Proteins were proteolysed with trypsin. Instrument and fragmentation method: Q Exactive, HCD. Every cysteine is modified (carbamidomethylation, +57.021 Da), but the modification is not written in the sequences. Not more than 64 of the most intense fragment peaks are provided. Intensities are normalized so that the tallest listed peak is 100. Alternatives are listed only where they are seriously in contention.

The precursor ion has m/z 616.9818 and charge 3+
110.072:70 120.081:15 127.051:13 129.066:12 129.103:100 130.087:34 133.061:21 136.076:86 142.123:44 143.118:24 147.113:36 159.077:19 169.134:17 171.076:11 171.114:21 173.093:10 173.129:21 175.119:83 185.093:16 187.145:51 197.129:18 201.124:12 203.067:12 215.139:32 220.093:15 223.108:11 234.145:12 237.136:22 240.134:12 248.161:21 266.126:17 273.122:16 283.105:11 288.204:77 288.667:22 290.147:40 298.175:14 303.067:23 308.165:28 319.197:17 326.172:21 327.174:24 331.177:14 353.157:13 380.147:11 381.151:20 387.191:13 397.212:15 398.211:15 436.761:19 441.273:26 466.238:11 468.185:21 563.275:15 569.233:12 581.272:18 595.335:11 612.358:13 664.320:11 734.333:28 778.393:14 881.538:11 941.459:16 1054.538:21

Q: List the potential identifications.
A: ITDSAGHILYSKEDATK (confidence 99%)

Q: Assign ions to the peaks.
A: immonium H = 110.07, y1-H2O = 129.10, y1-NH3 = 130.09, immonium Y = 136.08, y1 = 147.11, a2 = 187.15, b2-H2O = 197.13, b2 = 215.14, y2 = 248.16, AGH internal = 266.13, y3 = 319.20, SAGH internal = 353.16, y7 = 778.39, y8 = 941.46, y9 = 1054.54

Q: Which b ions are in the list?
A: b2.

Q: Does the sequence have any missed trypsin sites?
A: Missed cleavages: 1; C-terminal to K12.

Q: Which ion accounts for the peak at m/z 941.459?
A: m/z 941.459, ion y8, the last 8 residues (YSKEDATK), charge 1+.